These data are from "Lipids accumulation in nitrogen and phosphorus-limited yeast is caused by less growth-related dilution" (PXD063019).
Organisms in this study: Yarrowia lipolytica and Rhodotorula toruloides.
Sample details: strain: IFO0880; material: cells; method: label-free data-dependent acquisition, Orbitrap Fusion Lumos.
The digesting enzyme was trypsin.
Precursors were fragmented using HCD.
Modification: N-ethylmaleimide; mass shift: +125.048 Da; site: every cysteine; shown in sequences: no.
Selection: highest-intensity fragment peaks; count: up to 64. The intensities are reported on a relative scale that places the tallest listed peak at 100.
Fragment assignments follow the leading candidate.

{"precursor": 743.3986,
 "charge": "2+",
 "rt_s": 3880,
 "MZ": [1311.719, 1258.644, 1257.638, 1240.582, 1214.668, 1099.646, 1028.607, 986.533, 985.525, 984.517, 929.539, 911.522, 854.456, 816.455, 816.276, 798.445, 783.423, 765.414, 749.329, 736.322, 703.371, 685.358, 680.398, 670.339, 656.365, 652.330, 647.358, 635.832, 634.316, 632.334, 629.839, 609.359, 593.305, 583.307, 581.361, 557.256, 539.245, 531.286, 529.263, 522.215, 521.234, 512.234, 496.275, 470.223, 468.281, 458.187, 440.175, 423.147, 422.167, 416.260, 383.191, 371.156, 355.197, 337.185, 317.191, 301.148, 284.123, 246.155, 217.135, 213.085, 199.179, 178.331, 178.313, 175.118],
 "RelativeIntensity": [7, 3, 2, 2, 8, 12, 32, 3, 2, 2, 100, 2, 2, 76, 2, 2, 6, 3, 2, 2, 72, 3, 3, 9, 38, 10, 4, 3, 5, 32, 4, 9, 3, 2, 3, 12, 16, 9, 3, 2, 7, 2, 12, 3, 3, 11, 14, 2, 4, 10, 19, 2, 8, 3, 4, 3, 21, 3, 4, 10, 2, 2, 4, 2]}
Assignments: y1+ at 175.118 | PD internal at 213.085 | y2+ at 246.155 | PDA internal at 284.123 | y3+ at 317.191 | SPDA internal at 371.156 | PDAV internal at 383.191 | y4+ at 416.260 | b5-H2O+ at 440.175 | b5+ at 458.187 | PDAVL internal at 496.275 | a6+ at 529.263 | y5+ at 531.286 | b6-H2O+ at 539.245 | b6+ at 557.256 | PDAVLL internal at 609.359 | y6+ at 632.334 | y13-H2O++ at 647.358 | b7-H2O+ at 652.330 | y13++ at 656.365 | b7+ at 670.339 | y7-H2O+ at 685.358 | y7+ at 703.371 | b8-H2O+ at 765.414 | b8+ at 783.423 | y8-H2O+ at 798.445 | y8+ at 816.455 | b9+ at 854.456 | y9-H2O+ at 911.522 | y9+ at 929.539 | y10+ at 1028.607 | y11+ at 1099.646 | y12+ at 1214.668 | y13+ at 1311.719
Interpretation: SSPDAVLLATDVAAR (confidence 99%)
Elemental formula: C63H108N18O23
Explained intensity: 86%
Cleavages seen: 13 of 14
Neutral mass: 1484.783 Da
Residues the ladder does not order: none